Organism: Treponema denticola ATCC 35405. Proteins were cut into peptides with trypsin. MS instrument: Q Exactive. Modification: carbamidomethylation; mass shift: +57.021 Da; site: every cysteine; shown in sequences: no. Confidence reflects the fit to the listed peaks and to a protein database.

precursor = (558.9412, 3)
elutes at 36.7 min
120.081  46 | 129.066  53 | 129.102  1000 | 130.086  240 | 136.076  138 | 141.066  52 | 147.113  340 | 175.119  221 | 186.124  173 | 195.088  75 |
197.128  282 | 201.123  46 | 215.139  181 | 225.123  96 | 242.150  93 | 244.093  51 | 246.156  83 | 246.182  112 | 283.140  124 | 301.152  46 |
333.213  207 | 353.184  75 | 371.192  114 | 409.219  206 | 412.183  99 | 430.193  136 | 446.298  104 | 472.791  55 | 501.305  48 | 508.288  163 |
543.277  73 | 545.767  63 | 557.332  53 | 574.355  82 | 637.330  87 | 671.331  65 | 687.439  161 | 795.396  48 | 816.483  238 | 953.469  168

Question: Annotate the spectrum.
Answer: immonium Y = 136.076, y1 = 175.119, a2 = 215.139, b2-H2O = 225.123, y2 = 246.156, y3 = 409.219, y4 = 508.288, y10^2 = 545.767, y5 = 637.330, y7 = 795.396, y9 = 953.469

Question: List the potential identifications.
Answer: ELENVHGTGTEVYAR - 0.99

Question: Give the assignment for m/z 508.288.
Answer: m/z 508.288 is due to y4, that is, the last 4 residues (VYAR), charge 1+.

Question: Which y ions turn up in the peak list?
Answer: y1, y2, y3, y4, y5, y7, y9 and y10.

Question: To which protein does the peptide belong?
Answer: Uncharacterized protein (TDE_1855, Q73LK7), residues 17 to 31.

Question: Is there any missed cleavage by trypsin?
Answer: The peptide contains none.